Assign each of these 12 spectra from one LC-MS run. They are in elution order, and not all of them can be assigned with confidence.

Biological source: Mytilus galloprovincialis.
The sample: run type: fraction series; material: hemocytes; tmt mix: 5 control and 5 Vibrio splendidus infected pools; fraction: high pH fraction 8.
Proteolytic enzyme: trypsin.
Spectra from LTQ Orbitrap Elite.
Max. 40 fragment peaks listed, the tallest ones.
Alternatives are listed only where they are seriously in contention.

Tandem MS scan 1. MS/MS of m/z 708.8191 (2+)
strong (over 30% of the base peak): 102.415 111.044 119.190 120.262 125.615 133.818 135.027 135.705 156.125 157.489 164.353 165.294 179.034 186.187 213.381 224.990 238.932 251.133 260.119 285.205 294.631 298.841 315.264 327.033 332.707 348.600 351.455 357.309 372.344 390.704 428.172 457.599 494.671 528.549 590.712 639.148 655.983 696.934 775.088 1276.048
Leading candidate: [+229.1629]-C[+57.0215]SC[+57.0215]GYRDNR
Est. probability: 60%
Precursor neutral mass: 1415.624 Da
Interpreted peaks: no ion series assigned

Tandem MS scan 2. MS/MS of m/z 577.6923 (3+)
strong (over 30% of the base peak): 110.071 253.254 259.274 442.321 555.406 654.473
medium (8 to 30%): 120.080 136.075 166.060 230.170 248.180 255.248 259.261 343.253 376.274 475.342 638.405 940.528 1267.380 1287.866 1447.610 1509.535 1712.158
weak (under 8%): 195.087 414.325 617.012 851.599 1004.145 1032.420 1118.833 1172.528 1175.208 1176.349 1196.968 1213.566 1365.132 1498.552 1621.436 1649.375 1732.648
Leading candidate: [+229.1629]-LVIVHGTGSYVK[+229.1629]
Est. probability: 98%
PTMs: a TMT 6/10/11-plex tag on the N-terminus and a TMT 6/10/11-plex tag on K12; Chemical formula: C75[13C]8H137N17[15N]2O20; Theoretical neutral mass: 1730.0496 Da; Protein: Putative C1q domain containing protein MgC1q5 (MgC1q5, F0V442); Precursor neutral mass: 1730.055 Da
Interpreted peaks: imm. H = 110.071 | imm. Y = 136.075 | int HG = 195.087 | intact tag = 230.170 | b_1 = 343.253 | y_1 = 376.274 | a_2 = 414.325 | b_2 = 442.321 | y_2 = 475.342 | b_3 = 555.406 | y_3 = 638.405 | b_4 = 654.473 | y_7 = 940.528

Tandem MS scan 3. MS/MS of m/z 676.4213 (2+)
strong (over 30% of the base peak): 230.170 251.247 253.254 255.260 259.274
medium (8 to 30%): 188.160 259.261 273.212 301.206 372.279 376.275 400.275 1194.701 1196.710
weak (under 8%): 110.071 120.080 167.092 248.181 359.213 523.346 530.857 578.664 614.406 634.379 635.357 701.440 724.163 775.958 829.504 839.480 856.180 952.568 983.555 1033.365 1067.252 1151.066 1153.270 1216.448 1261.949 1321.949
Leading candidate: [+229.1629]-AVLTSQFK[+229.1629]
Est. probability: 95%
PTMs: a TMT 6/10/11-plex tag on the N-terminus and a TMT 6/10/11-plex tag on K8; Chemical formula: C57[13C]8H108N12[15N]2O16; Theoretical neutral mass: 1350.8277 Da; Protein: Nuclear pore complex protein Nup98-Nup96 (MGAL_10B024820, A0A8B6DUI3); Precursor neutral mass: 1350.828 Da
Interpreted peaks: imm. F = 120.080 | intact tag = 230.170 | a_1 = 273.212 | b_1 = 301.206 | a_2 = 372.279 | y_1 = 376.275 | b_2 = 400.275 | y_2 = 523.346 | b_4 = 614.406 | y_3-NH3 = 634.379 | b_5 = 701.440 | b_6 = 829.504 | y_5 = 839.480 | y_6 = 952.568

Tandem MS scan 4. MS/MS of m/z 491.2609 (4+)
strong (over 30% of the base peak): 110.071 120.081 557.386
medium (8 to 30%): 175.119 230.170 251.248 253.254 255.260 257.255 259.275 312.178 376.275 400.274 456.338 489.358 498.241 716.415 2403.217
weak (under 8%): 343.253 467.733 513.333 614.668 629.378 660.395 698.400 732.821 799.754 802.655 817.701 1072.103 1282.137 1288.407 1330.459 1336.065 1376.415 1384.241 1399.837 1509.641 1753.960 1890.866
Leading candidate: [+229.1629]-GLTQSHFGLFFGEHR
Est. probability: 90%
PTMs: a TMT 6/10/11-plex tag on the N-terminus; Chemical formula: C88[13C]4H133N24[15N]O23; Theoretical neutral mass: 1961.0111 Da; Protein: Profilin (MGAL_10B012236, A0A8B6CSH3); Precursor neutral mass: 1961.014 Da
Interpreted peaks: imm. H = 110.071 | imm. F = 120.081 | y_1 = 175.119 | intact tag = 230.170 | y_2 = 312.178 | b_2 = 400.274 | y_4 = 498.241 | b_4 = 629.378 | b_5-H2O = 698.400 | b_5 = 716.415

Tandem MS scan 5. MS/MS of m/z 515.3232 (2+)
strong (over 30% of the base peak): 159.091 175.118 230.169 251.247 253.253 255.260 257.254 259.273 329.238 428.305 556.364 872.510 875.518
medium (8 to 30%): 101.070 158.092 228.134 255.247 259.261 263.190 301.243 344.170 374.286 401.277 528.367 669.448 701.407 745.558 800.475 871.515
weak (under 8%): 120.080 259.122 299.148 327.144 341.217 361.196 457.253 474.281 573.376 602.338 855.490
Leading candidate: [+229.1629]-VIGGIWR
Est. probability: 65%
Precursor neutral mass: 1028.632 Da
Interpreted peaks: y_1-NH3 = 158.092 | imm. W = 159.091 | y_1 = 175.118 | int IGG = 228.134 | intact tag = 230.169 | a_1 = 301.243 | b_1 = 329.238 | int IGGI = 341.217 | y_2-NH3 = 344.170 | y_2 = 361.196 | y_3-NH3 = 457.253 | y_3 = 474.281 | a_4 = 528.367 | b_4 = 556.364 | b_5 = 669.448 | y_6 = 701.407

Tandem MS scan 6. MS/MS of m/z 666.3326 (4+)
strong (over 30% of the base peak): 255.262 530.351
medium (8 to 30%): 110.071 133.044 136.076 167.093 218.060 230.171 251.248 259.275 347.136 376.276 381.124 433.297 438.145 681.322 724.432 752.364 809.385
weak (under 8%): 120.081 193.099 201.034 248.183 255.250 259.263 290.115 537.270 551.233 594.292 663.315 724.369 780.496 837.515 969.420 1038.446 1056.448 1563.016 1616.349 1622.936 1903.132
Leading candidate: [+229.1629]-FC[+57.0215]GSAGC[+57.0215]SLYGC[+57.0215]YK[+42.0106]LHPGK[+229.1629]
Est. probability: 99%
PTMs: a TMT 6/10/11-plex tag on the N-terminus, carbamidomethylation on C2, carbamidomethylation on C7, carbamidomethylation on C12, acetylation on K14 and a TMT 6/10/11-plex tag on K19; Chemical formula: C112[13C]8H182N28[15N]2O32S3; Theoretical neutral mass: 2661.2908 Da; Precursor neutral mass: 2661.301 Da
Interpreted peaks: imm. H = 110.071 | imm. F = 120.081 | imm. C(cam) = 133.044 | imm. Y = 136.076 | int C[+57.0215]G = 218.060 | intact tag = 230.171 | y_1 = 376.276 | int YGC[+57.0215] = 381.124 | y_2 = 433.297 | y_3 = 530.351 | b_2 = 537.270 | int GC[+57.0215]YK[+42.0106] = 551.233 | b_3 = 594.292 | b_4-H2O = 663.315 | b_4 = 681.322 | a_5 = 724.369 | b_5 = 752.364 | y_5 = 780.496 | b_6 = 809.385 | b_7 = 969.420 | b_8-H2O = 1038.446 | b_8 = 1056.448

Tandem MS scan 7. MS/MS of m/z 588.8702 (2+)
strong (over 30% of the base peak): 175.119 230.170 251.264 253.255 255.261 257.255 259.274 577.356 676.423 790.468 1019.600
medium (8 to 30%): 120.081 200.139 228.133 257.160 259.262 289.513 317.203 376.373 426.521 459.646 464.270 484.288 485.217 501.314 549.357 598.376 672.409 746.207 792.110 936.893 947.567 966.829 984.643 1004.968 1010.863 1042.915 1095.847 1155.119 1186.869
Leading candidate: [+229.1629]-SFLVNLVR
Est. probability: 85%
PTMs: a TMT 6/10/11-plex tag on the N-terminus; Chemical formula: C52[13C]4H94N13[15N]O13; Theoretical neutral mass: 1175.7229 Da; Protein: VWFA domain-containing protein (MGAL_10B006511, A0A8B6CSF4); Precursor neutral mass: 1175.726 Da
Interpreted peaks: imm. F = 120.081 | y_1 = 175.119 | intact tag = 230.170 | y_2-NH3 = 257.160 | b_1 = 317.203 | b_2 = 464.270 | y_4-NH3 = 484.288 | y_4 = 501.314 | a_3 = 549.357 | b_3 = 577.356 | b_4 = 676.423 | b_5 = 790.468

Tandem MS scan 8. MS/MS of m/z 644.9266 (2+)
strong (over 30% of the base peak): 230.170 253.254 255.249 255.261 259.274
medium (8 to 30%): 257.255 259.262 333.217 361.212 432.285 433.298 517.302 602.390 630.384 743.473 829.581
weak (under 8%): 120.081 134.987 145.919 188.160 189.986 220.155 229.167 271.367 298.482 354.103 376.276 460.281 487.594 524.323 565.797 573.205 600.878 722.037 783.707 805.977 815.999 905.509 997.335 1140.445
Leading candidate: [+229.1629]-MVGLIIGK[+229.1629]
Est. probability: 90%
PTMs: a TMT 6/10/11-plex tag on the N-terminus and a TMT 6/10/11-plex tag on K8; Chemical formula: C54[13C]8H111N11[15N]2O13S; Theoretical neutral mass: 1287.8354 Da; Protein: Far upstream element-binding protein (MGAL_10B027877, A0A8B6FWW3); Precursor neutral mass: 1287.839 Da
Interpreted peaks: intact tag = 230.170 | a_1 = 333.217 | b_1 = 361.212 | y_1 = 376.276 | a_2 = 432.285 | y_2 = 433.298 | b_2 = 460.281 | b_3 = 517.302 | a_4 = 602.390 | b_4 = 630.384 | b_5 = 743.473 | y_6 = 829.581

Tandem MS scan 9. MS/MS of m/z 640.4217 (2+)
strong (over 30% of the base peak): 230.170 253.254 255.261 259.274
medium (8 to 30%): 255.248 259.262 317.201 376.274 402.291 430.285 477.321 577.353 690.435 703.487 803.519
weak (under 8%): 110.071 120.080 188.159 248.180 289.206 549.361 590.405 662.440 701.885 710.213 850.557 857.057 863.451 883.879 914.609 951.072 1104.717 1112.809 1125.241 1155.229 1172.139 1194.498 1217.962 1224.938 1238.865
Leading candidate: [+229.1629]-SIFLLTK[+229.1629]
Est. probability: 95%
PTMs: a TMT 6/10/11-plex tag on the N-terminus and a TMT 6/10/11-plex tag on K7; Chemical formula: C56[13C]8H108N10[15N]2O14; Theoretical neutral mass: 1278.8317 Da; Precursor neutral mass: 1278.829 Da
Interpreted peaks: imm. F = 120.080 | intact tag = 230.170 | a_1 = 289.206 | b_1 = 317.201 | y_1 = 376.274 | a_2 = 402.291 | b_2 = 430.285 | y_2 = 477.321 | a_3 = 549.361 | b_3 = 577.353 | y_3 = 590.405 | a_4 = 662.440 | b_4 = 690.435 | y_4 = 703.487 | b_5 = 803.519 | y_5 = 850.557

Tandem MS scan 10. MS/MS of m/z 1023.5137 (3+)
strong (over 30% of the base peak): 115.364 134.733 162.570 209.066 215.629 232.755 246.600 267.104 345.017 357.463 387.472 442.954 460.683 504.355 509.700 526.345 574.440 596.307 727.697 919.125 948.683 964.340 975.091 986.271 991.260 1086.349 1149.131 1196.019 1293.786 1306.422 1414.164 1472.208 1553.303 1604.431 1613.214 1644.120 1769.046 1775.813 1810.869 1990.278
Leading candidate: [+229.1629]-WSQLTADVQHMFHC[+57.0215]FVVRK[+42.0106]DHR
Est. probability: 60%
Precursor neutral mass: 3067.519 Da
Interpreted peaks: b_13 = 1810.869

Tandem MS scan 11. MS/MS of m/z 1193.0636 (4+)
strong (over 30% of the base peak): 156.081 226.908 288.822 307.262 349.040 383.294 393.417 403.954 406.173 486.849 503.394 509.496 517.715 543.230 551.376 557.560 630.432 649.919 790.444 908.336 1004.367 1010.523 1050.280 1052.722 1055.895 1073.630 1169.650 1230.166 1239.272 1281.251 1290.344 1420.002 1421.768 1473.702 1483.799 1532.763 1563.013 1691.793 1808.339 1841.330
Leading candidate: no peptide assigned
Precursor neutral mass: 4768.225 Da

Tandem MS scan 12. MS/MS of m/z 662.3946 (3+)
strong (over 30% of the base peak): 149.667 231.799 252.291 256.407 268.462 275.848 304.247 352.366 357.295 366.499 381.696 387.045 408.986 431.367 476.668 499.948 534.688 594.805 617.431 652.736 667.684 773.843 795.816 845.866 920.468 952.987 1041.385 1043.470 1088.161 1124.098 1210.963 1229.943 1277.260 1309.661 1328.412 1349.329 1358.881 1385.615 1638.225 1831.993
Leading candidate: unknown
Precursor neutral mass: 1984.162 Da